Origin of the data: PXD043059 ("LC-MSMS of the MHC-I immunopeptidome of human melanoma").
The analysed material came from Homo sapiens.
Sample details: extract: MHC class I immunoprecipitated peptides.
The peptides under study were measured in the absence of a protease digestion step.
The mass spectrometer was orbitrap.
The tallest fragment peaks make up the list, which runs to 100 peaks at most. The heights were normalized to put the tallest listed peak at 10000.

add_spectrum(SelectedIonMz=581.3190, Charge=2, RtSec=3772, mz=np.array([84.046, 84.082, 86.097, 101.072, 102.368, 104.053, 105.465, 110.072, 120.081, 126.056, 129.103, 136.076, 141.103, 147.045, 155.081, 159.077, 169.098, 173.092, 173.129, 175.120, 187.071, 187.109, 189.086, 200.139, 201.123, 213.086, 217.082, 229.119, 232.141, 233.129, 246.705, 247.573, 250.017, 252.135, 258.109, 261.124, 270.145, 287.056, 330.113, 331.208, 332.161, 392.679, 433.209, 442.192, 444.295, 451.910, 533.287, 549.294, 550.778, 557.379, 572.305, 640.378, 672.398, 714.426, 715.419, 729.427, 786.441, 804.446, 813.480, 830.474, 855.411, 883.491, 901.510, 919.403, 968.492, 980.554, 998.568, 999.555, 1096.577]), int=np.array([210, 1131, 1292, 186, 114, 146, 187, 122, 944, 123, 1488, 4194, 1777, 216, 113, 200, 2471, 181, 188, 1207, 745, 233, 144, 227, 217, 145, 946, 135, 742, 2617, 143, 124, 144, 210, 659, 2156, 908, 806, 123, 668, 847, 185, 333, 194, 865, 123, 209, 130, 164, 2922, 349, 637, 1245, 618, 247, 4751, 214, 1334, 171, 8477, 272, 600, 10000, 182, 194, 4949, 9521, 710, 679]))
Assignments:
* 175.120 = y(1)+ +R
* 232.141 = y(2)+ +G
* 331.208 = y(3)+ +V
* 444.295 = y(4)+ +L
* 557.379 = y(5)+ +L
* 672.398 = y(6)+ +D
* 729.427 = y(7)+ +G
* 830.474 = y(8)+ +T
* 901.510 = y(9)+ +A
* 998.568 = y(10)+ +P
* 261.124 = b(2)+ +YP
* 332.161 = b(3)+ +A
* 433.209 = b(4)+ +T
* 883.491 = y(9)-H2O+
* 980.554 = y(10)-H2O+
* 233.129 = a(2)+
* 572.305 = precursor-H2O++
* 141.103 = internal PA-CO
* 155.081 = internal AT-H2O
* 159.077 = internal TG
* 169.098 = internal PA
* 173.092 = internal AT
* 201.123 = internal DL-CO
* 229.119 = internal DL
* 252.135 = internal PAT-H2O
* 270.145 = internal PAT
* 442.192 = internal PATGD
* 86.097 = imm(L/I)
* 136.076 = imm(Y)
Peptide: YPATGDLLVGR (prob. 99%)
Chemical formula: C52H84N14O16
Calculated monoisotopic mass: 1160.6190 Da
Mass error: +3.8 ppm
Explained intensity: 80%
Backbone bonds with an ion: 10 of 10
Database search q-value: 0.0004
Protein's organism: Homo sapiens
Measured neutral mass: 1160.623 Da
Residues whose order the peaks leave open: none